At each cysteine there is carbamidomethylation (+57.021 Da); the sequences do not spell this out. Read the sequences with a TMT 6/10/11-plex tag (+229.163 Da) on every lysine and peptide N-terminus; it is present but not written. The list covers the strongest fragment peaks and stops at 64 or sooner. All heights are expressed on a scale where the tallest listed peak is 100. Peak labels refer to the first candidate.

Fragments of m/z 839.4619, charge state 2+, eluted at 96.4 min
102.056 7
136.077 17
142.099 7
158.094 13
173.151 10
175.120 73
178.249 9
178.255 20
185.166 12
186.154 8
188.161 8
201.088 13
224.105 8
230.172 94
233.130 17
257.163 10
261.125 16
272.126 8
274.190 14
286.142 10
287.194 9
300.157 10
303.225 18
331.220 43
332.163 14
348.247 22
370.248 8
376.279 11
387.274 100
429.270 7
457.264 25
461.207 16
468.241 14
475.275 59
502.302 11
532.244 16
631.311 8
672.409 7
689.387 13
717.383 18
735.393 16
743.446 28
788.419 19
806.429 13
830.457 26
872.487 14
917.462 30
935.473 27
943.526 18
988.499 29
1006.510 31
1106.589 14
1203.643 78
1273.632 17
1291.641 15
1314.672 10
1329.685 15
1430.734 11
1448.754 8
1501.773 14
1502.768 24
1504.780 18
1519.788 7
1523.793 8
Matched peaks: none
ID: no reliable match
Observed mass: 1676.909 Da

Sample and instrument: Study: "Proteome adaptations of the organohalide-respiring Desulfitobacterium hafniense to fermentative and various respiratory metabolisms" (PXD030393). Sample organism: Desulfitobacterium hafniense DCB-2. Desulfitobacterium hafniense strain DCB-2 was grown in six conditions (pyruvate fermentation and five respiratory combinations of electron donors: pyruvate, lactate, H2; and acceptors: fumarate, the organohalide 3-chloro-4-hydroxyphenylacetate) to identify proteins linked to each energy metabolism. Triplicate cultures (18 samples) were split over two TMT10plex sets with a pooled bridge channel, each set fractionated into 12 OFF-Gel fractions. Sample details: strain: DCB-2; material: cells; extract: OFF-Gel peptide fraction; fraction: 01. Proteins were subjected to digestion with trypsin. Spectra were acquired by HCD fragmentation; the instrument was Orbitrap Fusion Lumos.